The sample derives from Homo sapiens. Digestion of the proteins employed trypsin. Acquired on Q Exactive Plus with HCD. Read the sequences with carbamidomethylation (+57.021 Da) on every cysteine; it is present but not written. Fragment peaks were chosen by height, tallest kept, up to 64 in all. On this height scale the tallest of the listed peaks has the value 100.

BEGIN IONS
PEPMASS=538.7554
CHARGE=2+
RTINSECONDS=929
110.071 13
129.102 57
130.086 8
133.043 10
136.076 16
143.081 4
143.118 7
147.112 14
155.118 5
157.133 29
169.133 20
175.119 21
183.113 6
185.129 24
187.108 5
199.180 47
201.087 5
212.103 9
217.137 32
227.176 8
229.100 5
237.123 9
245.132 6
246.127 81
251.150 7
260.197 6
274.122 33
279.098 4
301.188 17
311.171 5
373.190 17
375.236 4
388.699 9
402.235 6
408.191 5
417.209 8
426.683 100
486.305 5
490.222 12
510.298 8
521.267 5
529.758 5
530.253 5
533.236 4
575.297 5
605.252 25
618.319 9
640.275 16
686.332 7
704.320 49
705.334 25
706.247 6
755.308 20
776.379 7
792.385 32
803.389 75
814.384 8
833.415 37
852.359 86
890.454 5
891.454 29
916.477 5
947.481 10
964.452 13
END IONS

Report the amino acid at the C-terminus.
Arginine, symbol R.

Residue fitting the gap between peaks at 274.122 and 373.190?
Measured gap 99.068 versus residue mass 99.068: a match to valine (V).

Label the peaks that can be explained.
- y1 +R, 175.119
- y4 +EAD, 490.222
- y5 +D, 605.252
- y6 +V, 704.320
- y7 +V, 803.389
- y8 +L, 916.477
- b2 +CL, 274.122
- b3 +V, 373.190
- a1, 133.043
- a2, 246.127

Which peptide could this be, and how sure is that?
CLVVDEADR
Certainty: 0.99